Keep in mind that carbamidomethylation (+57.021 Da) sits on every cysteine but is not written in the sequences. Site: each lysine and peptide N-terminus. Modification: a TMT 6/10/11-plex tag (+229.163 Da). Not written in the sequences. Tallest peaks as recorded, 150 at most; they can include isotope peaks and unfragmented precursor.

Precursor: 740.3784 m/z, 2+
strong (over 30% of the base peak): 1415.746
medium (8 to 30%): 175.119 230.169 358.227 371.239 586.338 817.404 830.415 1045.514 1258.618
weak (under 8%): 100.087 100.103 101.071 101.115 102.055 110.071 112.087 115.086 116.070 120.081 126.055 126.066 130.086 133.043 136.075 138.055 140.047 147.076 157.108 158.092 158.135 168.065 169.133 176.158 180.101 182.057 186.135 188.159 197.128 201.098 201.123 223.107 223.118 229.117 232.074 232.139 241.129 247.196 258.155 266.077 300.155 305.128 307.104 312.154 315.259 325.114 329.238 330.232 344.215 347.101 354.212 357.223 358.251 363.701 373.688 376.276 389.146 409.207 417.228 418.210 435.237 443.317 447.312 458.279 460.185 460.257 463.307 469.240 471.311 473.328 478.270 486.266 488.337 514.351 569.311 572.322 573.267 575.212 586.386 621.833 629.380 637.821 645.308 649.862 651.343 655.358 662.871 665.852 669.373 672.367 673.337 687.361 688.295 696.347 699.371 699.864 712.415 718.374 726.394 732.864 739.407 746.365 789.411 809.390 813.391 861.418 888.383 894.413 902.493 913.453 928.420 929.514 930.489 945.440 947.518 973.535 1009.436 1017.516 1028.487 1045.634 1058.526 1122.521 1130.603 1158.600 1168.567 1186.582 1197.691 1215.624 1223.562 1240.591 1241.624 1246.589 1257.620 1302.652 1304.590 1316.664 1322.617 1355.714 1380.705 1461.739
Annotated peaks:
175.119 y1
435.237 y3
894.413 y7
1009.436 y8
1122.521 y9
358.227 b1
471.311 b2
586.338 b3
746.365 b4
817.404 b5
930.489 b6
1045.514 b7
1158.600 b8
157.108 y1-H2O
158.092 y1-NH3
258.155 y2-CH4SO
305.128 y2-NH3
371.239 y3-CH4SO
417.228 y3-H2O
418.210 y3-NH3
486.266 y4-CH4SO
830.415 y7-CH4SO
945.440 y8-CH4SO
1058.526 y9-CH4SO
569.311 b3-NH3
1028.487 b7-NH3
330.232 a1
443.317 a2
718.374 a4
789.411 a5
902.493 a6
1017.516 a7
1130.603 a8
300.155 internal-ALD
347.101 internal-DCA
389.146 internal-LDC
460.185 internal-LDCA
101.071 Q immonium
112.087 R-NH3 immonium
133.043 C(cam) immonium
230.169 whole tag
Likeliest peptide: QLDCALDLM(+15.99)R, 0.99
Modified residues: oxidation on M9
Theoretical neutral mass: 1478.7424 Da
Error: -0.1 ppm
Share of listed intensity explained: 45%
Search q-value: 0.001
Observed mass: 1478.742 Da
Order not shown by the fragments: none

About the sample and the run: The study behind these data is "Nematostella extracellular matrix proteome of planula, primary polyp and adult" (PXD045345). Source organism: Nematostella vectensis. Conditions of this sample: material: decellularized mesoglea (extracellular matrix). The sample was digested using trypsin. Acquisition was done on Q Exactive.